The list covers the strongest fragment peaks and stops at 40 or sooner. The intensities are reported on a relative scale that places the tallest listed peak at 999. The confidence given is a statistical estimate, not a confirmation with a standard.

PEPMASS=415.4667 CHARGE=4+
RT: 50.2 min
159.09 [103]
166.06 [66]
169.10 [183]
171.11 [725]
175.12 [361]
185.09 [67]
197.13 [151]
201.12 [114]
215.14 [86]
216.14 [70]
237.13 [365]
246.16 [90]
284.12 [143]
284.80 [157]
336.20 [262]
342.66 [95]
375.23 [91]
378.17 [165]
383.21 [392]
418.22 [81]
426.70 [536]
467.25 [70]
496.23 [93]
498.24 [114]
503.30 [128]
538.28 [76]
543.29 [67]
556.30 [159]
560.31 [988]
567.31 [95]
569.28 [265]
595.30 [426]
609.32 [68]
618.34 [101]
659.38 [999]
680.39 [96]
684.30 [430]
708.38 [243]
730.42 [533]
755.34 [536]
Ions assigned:
y1 175.12
y2 246.16
y3 383.21
y4 498.24
y5 569.28
y6 684.30
y6^2 342.66
y7 755.34
y7^2 378.17
y8^2 426.70
y8^3 284.80
b2 237.13
b3 336.20
b4 467.25
b5 538.28
b6 595.30
b7 708.38
a6 567.31
a7 680.39
int. PA 169.10
int. GI 171.11
int. VP 197.13
int. PAD 284.12
Top candidate: VHVMAGIVPADADHAR
Chance of being right: 99%
Not ruled out: none in contention
Monoisotopic mass: 1657.8359 Da
Error: +1.1 ppm
Share of listed intensity explained: 61%
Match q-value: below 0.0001
Source protein: Hydroxypyruvate isomerase (hyi1, Q1LMA8)
Organism: Cupriavidus metallidurans

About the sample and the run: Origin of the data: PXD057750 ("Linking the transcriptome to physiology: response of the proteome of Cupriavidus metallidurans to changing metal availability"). Sample from Cupriavidus metallidurans CH34. Recorded for this sample: medium: Tris-buffered mineral salt medium with sodium gluconate. The sample was digested using trypsin. Setup: Orbitrap Exploris 480, HCD.